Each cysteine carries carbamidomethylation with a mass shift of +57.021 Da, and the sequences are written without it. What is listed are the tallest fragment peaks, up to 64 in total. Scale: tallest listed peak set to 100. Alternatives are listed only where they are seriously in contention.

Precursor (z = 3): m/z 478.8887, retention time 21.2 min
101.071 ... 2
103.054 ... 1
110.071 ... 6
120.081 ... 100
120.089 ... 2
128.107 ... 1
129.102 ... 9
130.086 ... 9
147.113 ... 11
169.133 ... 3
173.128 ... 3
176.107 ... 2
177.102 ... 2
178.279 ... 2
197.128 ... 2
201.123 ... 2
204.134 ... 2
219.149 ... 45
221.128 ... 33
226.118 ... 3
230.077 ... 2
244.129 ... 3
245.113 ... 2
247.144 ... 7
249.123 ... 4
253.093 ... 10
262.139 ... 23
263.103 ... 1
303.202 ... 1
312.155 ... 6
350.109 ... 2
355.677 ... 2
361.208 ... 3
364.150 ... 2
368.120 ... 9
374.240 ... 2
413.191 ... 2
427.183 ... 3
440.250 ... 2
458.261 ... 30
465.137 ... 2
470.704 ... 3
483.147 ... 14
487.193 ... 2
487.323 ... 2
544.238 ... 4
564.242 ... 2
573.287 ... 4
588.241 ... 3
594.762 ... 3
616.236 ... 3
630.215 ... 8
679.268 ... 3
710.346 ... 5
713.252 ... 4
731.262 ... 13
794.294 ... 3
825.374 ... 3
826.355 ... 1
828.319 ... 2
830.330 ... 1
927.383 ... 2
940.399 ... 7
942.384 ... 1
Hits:
1. FVTFDDHDPVDK (99%)
Modified residues: none; Molecular formula: C65H91N15O22; Precursor mass error: -1.4 ppm; Share of listed intensity explained: 83%; Cleavages seen: 10 of 11; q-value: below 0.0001; Source protein: Heterogeneous nuclear ribonucleoproteins A2/B1 (HNRNPA2B1, P22626); Residues: 157-168; Residues whose order the peaks leave open: F1-V2
Matched peaks: 110.07 immonium H, 120.08 immonium F, 129.10 y1-H2O, 130.09 y1-NH3, 147.11 y1, 169.13 int(PV-CO), 173.13 int(VT-CO), 197.13 int(PV), 201.12 int(VT), 219.15 a2, 221.13 int(TF-CO), 244.13 y2-H2O, 245.11 y2-NH3, 247.14 b2, 249.12 int(TF), 253.09 int(DH), 262.14 y2, 263.10 int(FD), 312.16 int(DPV), 355.68 y6^2, 361.21 y3, 364.15 int(TFD), 368.12 int(DDH), 413.19 y7^2, 427.18 int(DPVD), 440.25 y4-H2O, 458.26 y4, 470.70 y8^2, 483.15 int(DDHD), 544.24 y9^2, 573.29 y5, 594.76 y10^2, 710.35 y6, 825.37 y7, 940.40 y8

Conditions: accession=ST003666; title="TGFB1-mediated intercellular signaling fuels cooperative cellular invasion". Biological source: Homo sapiens. Peptides were produced with trypsin as the protease. The peptide ions were fragmented by HCD; the mass spectrometer was Thermo Orbitrap Fusion Lumos Tribrid.